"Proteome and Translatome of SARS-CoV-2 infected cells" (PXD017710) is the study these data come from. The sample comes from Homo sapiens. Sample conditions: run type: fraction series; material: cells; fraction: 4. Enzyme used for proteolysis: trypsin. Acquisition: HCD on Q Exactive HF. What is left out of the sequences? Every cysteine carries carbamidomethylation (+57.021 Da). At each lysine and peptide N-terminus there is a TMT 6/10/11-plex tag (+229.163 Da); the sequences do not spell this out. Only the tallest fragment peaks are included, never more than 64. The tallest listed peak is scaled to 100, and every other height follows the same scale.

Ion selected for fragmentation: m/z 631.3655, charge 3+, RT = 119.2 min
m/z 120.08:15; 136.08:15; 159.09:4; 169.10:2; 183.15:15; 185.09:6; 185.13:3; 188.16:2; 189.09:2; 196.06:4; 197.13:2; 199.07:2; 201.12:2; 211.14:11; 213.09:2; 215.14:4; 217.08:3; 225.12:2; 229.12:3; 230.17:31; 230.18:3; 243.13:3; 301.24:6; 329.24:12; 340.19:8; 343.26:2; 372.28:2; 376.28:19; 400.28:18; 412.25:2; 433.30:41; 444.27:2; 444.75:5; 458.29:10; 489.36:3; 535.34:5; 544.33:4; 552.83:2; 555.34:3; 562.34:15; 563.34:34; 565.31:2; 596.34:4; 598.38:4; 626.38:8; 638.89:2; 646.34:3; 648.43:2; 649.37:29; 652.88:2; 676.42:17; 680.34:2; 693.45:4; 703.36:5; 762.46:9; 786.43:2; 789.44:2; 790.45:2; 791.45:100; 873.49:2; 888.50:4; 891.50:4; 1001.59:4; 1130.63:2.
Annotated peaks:
mz,ion
376.28,y1
433.30,y2
562.34,y3
649.37,y4
762.46,y5
891.50,y6
329.24,b1
400.28,b2
563.34,b3
676.42,b4
791.45,b5
888.50,b6
1001.59,b7
1130.63,b8
544.33,y3-H2O
873.49,y6-H2O
301.24,a1
372.28,a2
535.34,a3
648.43,a4
183.15,int PL-CO
185.09,int DP-CO
189.09,int SE-CO
199.07,int SE-H2O
201.12,int LS
211.14,int PL
213.09,int DP
215.14,int LE-CO
217.08,int SE
225.12,int LE-H2O
229.12,int LD
243.13,int LE
340.19,int PLE
136.08,immonium Y
230.17,tag ion
Call: VAYLDPLELSEGK, high
Elemental formula: C81[13C]8H144N16[15N]2O26; Calculated mass: 1891.0708 Da; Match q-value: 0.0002; Protein match: Basal cell adhesion molecule (BCAM, P50895); Taxon: Homo sapiens; Measured neutral mass: 1891.075 Da